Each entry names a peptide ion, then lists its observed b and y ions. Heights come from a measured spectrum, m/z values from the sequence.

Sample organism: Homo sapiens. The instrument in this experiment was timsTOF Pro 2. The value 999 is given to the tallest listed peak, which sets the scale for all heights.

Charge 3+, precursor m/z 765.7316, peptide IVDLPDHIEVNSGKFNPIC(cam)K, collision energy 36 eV
[
  307.1435=342 [y2]
  328.1867=999 [b3]
  420.2275=309 [y3]
  441.2708=295 [b4]
  482.2577=275 [y8++]
  516.7717=389 [b9++]
  517.2803=235 [y4]
  525.7737=268 [y9++]
  582.7952=329 [y10++]
  623.3273=188 [b11++]
  631.3232=342 [y5]
  632.3293=161 [y11++]
  653.3505=208 [b6]
  666.8433=275 [b12++]
  695.3541=382 [b13++]
  759.4016=382 [b14++]
  778.3916=168 [y6]
  821.9221=74 [y14++]
  879.4356=80 [y15++]
  889.9572=168 [b16++]
  906.4866=282 [y7]
  927.9620=483 [y16++]
  963.5081=261 [y8]
  984.5040=422 [y17++]
  995.0256=275 [b18++]
  1032.5360=275 [b9]
  1042.0175=369 [y18++]
  1050.5400=74 [y9]
  1091.5516=67 [y19++]
  1164.5830=67 [y10]
  1245.6473=235 [b11]
  1263.6514=74 [y11]
  1392.6940=315 [y12]
  1505.7781=275 [y13]
]

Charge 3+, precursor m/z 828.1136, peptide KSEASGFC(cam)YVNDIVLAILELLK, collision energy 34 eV
[
  345.1768=111 [b3]
  416.2140=252 [b4]
  502.3235=394 [y4]
  503.2460=474 [b5]
  515.7186=252 [b9++]
  560.2675=424 [b6]
  565.2527=454 [b10++]
  615.4076=747 [y5]
  679.7877=101 [b12++]
  707.3359=111 [b7]
  728.4916=464 [y6]
  785.8640=999 [b14++]
  799.5287=464 [y7]
  867.3665=222 [b8]
  877.9246=363 [b16++]
  912.6129=414 [y8]
  1011.6813=121 [y9]
  1030.4298=484 [b9]
  1124.7653=111 [y10]
  1129.4983=101 [b10]
  1239.7922=313 [y11]
  1353.8352=101 [y12]
]

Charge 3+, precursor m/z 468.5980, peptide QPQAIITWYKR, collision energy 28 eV
[
  303.2139=453 [y2]
  326.6819=78 [y4++]
  354.1772=71 [b3]
  377.2057=319 [y5++]
  433.7478=326 [y6++]
  466.2773=999 [y3]
  525.8083=149 [y8++]
  538.2984=163 [b5]
  652.3566=808 [y4]
  753.4042=404 [y5]
  866.4883=78 [y6]
  979.5724=290 [y7]
  1050.6095=290 [y8]
]

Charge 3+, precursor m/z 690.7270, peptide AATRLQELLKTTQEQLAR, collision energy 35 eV
[
  257.1608=292 [b5++]
  359.2401=247 [y3]
  385.7114=719 [b7++]
  400.2303=225 [b4]
  442.2534=135 [b8++]
  487.2987=438 [y4]
  513.3143=370 [b5]
  537.7988=415 [y9++]
  594.3408=752 [y10++]
  613.3668=483 [b11++]
  616.3413=999 [y5]
  641.3729=326 [b6]
  650.8828=112 [y11++]
  663.8906=135 [b12++]
  744.3999=685 [y6]
  770.4155=775 [b7]
  835.9754=471 [y14++]
  845.4476=415 [y7]
  856.4705=606 [b15++]
  883.4996=236 [b8]
  946.4952=909 [y8]
  948.5311=112 [b17++]
  996.5837=662 [b9]
  1074.5902=112 [y9]
  1124.6786=270 [b10]
  1225.7263=292 [b11]
]

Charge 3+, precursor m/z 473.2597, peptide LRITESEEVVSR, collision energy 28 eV
[
  262.1510=372 [y2]
  270.1924=333 [b2]
  361.2194=869 [y3]
  383.2765=378 [b3]
  415.2243=119 [b7++]
  460.2878=954 [y4]
  484.3242=135 [b4]
  574.7933=231 [y10++]
  589.3304=999 [y5]
  613.3668=339 [b5]
  700.3988=333 [b6]
  718.3730=248 [y6]
  805.4050=271 [y7]
  829.4414=898 [b7]
  958.4840=215 [b8]
  1057.5524=141 [b9]
]

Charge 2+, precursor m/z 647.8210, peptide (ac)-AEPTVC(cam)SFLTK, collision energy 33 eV
[
  243.0975=999 [b2]
  361.2445=182 [y3]
  441.1980=182 [b4]
  508.3130=818 [y4]
  595.3450=454 [y5]
  755.3756=363 [y6]
  854.4440=527 [y7]
  955.4918=926 [y8]
  1052.5446=472 [y9]
]

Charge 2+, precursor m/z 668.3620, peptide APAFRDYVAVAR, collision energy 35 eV
[
  345.2245=567 [y3]
  543.3038=661 [b5]
  658.3307=999 [b6]
  678.3933=310 [y6]
  793.4203=486 [y7]
  821.3940=149 [b7]
  991.4996=135 [b9]
  1161.6051=135 [b11]
]

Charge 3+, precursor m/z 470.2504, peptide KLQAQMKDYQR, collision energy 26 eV
[
  441.2820=536 [b4]
  466.2408=273 [y3]
  472.2551=999 [b8++]
  484.7346=463 [y7++]
  520.2531=526 [y8++]
  569.3406=452 [b5]
  581.2678=652 [y4]
  584.2824=442 [y9++]
  640.8244=231 [y10++]
  709.3628=883 [y5]
  840.4033=757 [y6]
  968.4619=105 [y7]
  1039.4989=137 [y8]
]

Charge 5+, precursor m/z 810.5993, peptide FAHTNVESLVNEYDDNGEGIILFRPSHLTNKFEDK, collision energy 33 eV
[
  262.1397=262 [y2]
  443.7063=547 [b8++]
  457.2194=321 [b4]
  500.2484=309 [b9++]
  549.7825=119 [b10++]
  566.2933=321 [y9++]
  571.2623=357 [b5]
  606.8040=285 [b11++]
  670.3307=606 [b6]
  671.3253=820 [b12++]
  799.3734=274 [b7]
  866.4625=440 [y14++]
  867.8839=749 [b15++]
  886.4053=571 [b8]
  923.0045=500 [y15++]
  924.9054=749 [b16++]
  994.5204=285 [y8]
  999.4894=511 [b9]
  1008.0573=999 [y17++]
  1098.5579=131 [b10]
  1101.0894=583 [y19++]
  1273.1377=250 [y22++]
  1341.6433=690 [b12]
  1354.6694=428 [y23++]
]

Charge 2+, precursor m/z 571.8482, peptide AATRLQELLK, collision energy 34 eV
[
  260.1969=606 [y2]
  373.2809=473 [y3]
  400.2303=321 [b4]
  502.3235=446 [y4]
  513.3143=250 [b5]
  641.3729=482 [b6]
  743.4662=116 [y6]
  770.4155=999 [b7]
  883.4996=945 [b8]
  996.5837=339 [b9]
  1071.6521=277 [y9]
]

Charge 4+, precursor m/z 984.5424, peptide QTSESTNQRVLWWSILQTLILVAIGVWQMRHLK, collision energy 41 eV
[
  317.1456=348 [b3]
  516.7389=605 [b9++]
  533.2202=863 [b5]
  553.3569=151 [y4]
  566.2731=151 [b10++]
  622.8151=575 [b11++]
  634.3582=954 [y10++]
  715.8548=848 [b12++]
  719.4110=515 [y12++]
  808.8944=363 [b13++]
  832.4951=666 [y14++]
  889.0371=726 [y15++]
  939.5609=409 [y16++]
  998.5353=818 [y7]
  1003.5902=757 [y17++]
  1060.1323=545 [y18++]
  1097.6036=848 [y8]
  1116.6743=151 [y19++]
  1154.6251=151 [y9]
  1160.1903=787 [y20++]
  1244.6229=711 [b11]
  1253.2300=197 [y21++]
  1338.7463=182 [y11]
  1346.2697=424 [y22++]
  1402.8116=999 [y23++]
  1430.7023=166 [b12]
  1452.3458=166 [y24++]
]

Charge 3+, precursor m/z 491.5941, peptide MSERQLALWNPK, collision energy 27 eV
[
  244.1656=506 [y2]
  316.6447=156 [b5++]
  358.2085=363 [y3]
  373.1867=597 [b6++]
  544.2878=999 [y4]
  563.3300=960 [y9++]
  627.8513=843 [y10++]
  632.2820=506 [b5]
  657.3719=558 [y5]
  671.3673=285 [y11++]
  728.4090=506 [y6]
  745.3661=285 [b6]
]

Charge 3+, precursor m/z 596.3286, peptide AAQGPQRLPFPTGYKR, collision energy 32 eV
[
  262.1530=418 [y4++]
  355.1906=122 [b7++]
  411.7327=999 [b8++]
  523.2987=622 [y4]
  533.7933=560 [b10++]
  617.8564=316 [y10++]
  624.3464=622 [y5]
  709.3740=693 [b7]
  721.3992=979 [y6]
  730.4120=428 [y12++]
  742.8859=520 [b14++]
  758.9228=449 [y13++]
  822.4581=856 [b8]
  822.9521=510 [y14++]
  858.4706=306 [y15++]
  965.5203=275 [y8]
  1066.5792=153 [b10]
  1078.6044=235 [y9]
]

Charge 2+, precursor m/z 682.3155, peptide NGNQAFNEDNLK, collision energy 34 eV
[
  286.1146=652 [b3]
  414.1732=245 [b4]
  618.3093=734 [y5]
  732.3522=714 [y6]
  879.4207=897 [y7]
  950.4578=999 [y8]
  1078.5164=204 [y9]
]